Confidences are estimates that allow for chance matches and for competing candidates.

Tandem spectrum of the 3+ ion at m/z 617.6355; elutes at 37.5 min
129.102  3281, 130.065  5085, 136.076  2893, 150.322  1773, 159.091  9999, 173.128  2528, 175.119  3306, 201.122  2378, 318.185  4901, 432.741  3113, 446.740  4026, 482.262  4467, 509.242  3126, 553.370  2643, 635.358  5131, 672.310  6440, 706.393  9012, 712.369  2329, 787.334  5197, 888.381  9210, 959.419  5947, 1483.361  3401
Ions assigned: immonium Y = 136.076; immonium W = 159.091; y1+ = 175.119; b5++ = 318.185; b7++ = 446.740; b8++ = 482.262; y4+ = 509.242; b5+ = 635.358; y5+ = 672.310; b6+ = 706.393; y6+ = 787.334; y7+ = 888.381; y8+ = 959.419
Proposed sequence: LRHLDAWATDYNGYR (confident)
Modified residues: none; Cleavages seen: 8 of 14; Species: Aspergillus brasiliensis; Precursor neutral mass: 1849.885 Da; Stretches of unproven order: L1-D5, N12-Y14

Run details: The sample was taken from Aspergillus brasiliensis CBS 101740. The sample: strain: CBS 101740; material: conidia; treatment: pulsed light; dose: 1.24 J/cm2. Protein cleavage by trypsin. Run on Q Exactive HF.